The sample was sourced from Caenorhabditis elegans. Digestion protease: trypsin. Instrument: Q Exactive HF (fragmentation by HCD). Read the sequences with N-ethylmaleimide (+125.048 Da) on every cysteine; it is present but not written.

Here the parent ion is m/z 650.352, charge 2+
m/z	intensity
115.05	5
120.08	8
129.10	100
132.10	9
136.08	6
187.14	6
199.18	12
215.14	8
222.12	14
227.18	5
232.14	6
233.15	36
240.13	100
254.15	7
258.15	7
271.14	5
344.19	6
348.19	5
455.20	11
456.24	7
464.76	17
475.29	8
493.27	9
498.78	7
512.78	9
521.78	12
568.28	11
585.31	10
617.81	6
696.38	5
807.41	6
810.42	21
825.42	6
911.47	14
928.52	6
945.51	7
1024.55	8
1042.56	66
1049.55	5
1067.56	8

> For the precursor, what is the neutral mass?
The m/z less the proton mass (1.00728), all multiplied by 2, is 1298.689 Da.

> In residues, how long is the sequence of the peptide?
Peptide length = 10 residues.

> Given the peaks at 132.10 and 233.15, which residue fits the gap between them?
They sit 101.05 apart, and that matches threonine (T) (residue mass 101.05).

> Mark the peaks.
132.10 y1+, 233.15 y2+, 475.29 y3+, 945.51 y7+, 1042.56 y8+, 521.78 y8++, 258.15 b2+, 825.42 b7+, 1067.56 b8+, 215.14 y2-H2O+, 1024.55 y8-H2O+, 512.78 y8-H2O++, 240.13 b2-H2O+, 807.41 b7-H2O+, 1049.55 b8-H2O+, 344.19 internal K(gg)T, 455.20 internal PPME, 568.28 internal PPMEL, 810.42 internal PPMELK(gg)

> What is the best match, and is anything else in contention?
EKPPMELK(gg)TL (confident)

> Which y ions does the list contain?
y1, y2, y3, y7 and y8.

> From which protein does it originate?
RING-type domain-containing protein (CELE_F43C11.7, Q9U5C1), residues 273 to 282.

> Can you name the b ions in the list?
b2, b7 and b8.